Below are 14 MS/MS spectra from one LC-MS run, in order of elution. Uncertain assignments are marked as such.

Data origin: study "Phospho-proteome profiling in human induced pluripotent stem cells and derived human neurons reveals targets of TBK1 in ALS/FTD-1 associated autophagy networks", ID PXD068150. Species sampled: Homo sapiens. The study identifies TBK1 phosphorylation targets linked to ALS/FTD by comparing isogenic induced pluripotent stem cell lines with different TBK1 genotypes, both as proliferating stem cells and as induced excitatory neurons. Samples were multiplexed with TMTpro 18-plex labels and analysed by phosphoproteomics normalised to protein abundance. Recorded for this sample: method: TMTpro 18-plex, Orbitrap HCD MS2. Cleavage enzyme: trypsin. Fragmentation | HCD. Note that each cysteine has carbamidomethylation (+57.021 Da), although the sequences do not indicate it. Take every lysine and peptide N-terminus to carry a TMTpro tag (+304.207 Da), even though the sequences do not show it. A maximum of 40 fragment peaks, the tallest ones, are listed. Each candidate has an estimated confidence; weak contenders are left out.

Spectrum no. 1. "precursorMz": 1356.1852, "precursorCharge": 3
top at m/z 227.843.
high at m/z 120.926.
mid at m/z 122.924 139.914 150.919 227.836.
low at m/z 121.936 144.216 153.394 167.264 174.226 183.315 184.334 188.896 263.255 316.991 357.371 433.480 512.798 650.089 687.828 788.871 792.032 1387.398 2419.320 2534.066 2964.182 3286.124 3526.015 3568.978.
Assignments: nothing assigned
Potential peptides: none found

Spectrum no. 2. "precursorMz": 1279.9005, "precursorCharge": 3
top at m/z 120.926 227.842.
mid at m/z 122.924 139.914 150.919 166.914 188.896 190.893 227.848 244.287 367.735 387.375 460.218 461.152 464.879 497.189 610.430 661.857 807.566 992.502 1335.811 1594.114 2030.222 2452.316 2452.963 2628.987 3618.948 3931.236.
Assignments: nothing assigned
Potential peptides: unidentified

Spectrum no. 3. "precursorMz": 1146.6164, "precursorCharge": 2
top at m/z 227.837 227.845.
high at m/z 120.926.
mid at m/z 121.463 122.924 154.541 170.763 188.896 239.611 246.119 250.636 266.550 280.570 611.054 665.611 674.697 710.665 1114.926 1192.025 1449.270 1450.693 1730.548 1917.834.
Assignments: nothing assigned
Potential peptides: no confident match

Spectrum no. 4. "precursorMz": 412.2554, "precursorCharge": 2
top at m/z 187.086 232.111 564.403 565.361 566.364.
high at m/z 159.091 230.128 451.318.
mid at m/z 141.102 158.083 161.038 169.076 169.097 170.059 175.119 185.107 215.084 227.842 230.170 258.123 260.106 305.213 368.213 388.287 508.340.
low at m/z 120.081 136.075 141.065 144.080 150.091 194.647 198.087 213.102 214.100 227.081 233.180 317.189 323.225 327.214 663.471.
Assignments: nothing assigned
Potential peptides: no confident match

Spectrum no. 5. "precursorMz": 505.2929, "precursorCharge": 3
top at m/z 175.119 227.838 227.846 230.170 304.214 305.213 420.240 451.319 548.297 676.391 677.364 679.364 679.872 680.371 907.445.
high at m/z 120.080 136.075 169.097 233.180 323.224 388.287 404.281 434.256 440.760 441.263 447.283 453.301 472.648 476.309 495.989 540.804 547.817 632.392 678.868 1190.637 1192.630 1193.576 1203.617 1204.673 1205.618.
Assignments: immonium F (120.080) | y1+ (175.119) | y2++ (304.214) | whole tag (305.213) | b1+ (420.240) | y6++ (547.817) | b2+ (548.297) | b5+ (907.445)
Potential peptides:
* DQPFDKR (0.55)
* another sequence or form (0.45)

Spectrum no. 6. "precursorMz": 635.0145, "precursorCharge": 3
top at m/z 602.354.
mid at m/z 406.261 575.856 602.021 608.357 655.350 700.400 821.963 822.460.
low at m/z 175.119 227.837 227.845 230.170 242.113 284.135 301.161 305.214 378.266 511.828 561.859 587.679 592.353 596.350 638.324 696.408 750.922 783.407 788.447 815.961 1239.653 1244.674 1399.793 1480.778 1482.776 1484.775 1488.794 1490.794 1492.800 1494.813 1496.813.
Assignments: y1+ (175.119) | internal-PGS (242.113) | y3-H3PO4+ (301.161) | whole tag (305.214) | a1+ (378.266) | b1+ (406.261) | b4++ (511.828) | b5++ (575.856) | parent-H3PO4+++ (602.354) | y9-H3PO4++ (608.357) | y7-H3PO4+ (655.350) | b8++ (696.408) | y11-H3PO4++ (700.400) | y8-H3PO4+ (783.407) | y11-H3PO4+ (1399.793)
Potential peptides:
* TPSKQPGSIGS(ph)R (0.95)
Mods: phosphorylation on S11
Calculated monoisotopic mass: 1902.0221 Da
Error: -0.2 ppm
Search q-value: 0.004
Protein's organism: Homo sapiens
Order not fixed by the main ion series: P2-K4, P6-S8, I9-S11

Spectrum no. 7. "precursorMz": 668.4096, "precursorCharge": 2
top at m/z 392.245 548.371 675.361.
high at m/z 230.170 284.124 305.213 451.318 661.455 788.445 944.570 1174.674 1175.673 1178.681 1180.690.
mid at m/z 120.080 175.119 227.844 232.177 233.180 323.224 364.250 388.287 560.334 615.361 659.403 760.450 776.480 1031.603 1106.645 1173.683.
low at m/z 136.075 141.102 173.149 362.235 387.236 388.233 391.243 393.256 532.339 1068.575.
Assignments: nothing assigned
Potential peptides: no confident match

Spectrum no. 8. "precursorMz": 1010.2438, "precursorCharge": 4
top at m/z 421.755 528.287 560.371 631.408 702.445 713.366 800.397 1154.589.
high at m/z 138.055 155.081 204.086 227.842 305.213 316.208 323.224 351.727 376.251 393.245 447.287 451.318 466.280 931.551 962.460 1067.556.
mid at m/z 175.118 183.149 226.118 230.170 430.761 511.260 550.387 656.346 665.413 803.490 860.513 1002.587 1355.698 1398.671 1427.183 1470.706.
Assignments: nothing assigned
Potential peptides: unassigned

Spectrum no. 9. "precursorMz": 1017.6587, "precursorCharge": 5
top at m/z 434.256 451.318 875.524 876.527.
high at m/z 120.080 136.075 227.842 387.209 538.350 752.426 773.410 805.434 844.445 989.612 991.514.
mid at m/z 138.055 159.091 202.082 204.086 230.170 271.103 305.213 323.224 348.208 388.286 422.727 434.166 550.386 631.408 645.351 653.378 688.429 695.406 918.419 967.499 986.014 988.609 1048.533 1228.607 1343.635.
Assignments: nothing assigned
Potential peptides: no reliable match

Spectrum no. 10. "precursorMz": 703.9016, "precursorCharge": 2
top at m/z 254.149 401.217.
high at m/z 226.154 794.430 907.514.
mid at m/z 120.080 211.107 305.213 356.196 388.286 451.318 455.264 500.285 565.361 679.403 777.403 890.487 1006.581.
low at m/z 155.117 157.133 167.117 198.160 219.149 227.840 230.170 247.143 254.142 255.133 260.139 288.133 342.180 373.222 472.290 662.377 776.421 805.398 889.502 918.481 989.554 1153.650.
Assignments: immonium F (120.080) | whole tag (305.213) | y3+ (401.217) | y4+ (500.285) | b2+ (565.361) | b3-NH3+ (662.377) | b3+ (679.403) | b5-H2O+ (889.502) | b5-NH3+ (890.487) | b5+ (907.514) | b6-NH3+ (989.554) | b6+ (1006.581)
Potential peptides:
* LFNLDVPER (0.50)
* another sequence or form (0.50)

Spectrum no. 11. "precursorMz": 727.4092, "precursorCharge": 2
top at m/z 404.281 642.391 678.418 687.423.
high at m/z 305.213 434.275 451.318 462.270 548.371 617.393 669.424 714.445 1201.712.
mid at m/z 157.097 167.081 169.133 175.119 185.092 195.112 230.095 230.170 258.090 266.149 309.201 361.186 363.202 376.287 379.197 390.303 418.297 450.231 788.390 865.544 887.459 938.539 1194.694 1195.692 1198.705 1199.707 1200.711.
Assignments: y1+ (175.119) | whole tag (305.213) | a1+ (390.303) | b1+ (418.297) | y6+ (642.391) | parent-H3PO4++ (678.418) | b4-H3PO4+ (714.445) | y9-H3PO4+ (938.539)
Potential peptides:
* ILNS(ph)PVSLAR (0.60)
* another sequence or form (0.40)

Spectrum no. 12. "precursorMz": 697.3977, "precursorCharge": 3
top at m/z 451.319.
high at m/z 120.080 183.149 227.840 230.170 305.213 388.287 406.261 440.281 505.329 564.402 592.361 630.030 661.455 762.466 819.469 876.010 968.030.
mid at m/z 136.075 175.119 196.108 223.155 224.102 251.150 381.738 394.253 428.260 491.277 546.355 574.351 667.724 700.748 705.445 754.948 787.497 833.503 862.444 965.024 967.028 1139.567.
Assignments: immonium F (120.080) | y1+ (175.119) | whole tag (305.213) | y9+ (1139.567)
Potential peptides:
* KVDVEEEFFALR (0.45)
* another sequence or form (0.55)

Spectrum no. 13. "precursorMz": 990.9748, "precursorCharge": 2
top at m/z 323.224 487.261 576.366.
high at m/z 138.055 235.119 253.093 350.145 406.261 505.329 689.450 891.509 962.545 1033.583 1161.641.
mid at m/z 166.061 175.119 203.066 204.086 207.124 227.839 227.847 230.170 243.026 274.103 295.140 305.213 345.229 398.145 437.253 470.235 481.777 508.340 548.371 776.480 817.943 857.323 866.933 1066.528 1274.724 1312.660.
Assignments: nothing assigned
Potential peptides: unknown

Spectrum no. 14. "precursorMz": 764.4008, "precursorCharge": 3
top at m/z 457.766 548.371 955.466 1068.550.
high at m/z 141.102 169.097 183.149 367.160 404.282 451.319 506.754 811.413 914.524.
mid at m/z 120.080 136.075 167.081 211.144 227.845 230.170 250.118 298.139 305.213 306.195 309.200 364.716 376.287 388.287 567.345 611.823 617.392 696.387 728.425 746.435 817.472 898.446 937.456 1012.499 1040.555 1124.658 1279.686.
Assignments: nothing assigned
Potential peptides: no reliable match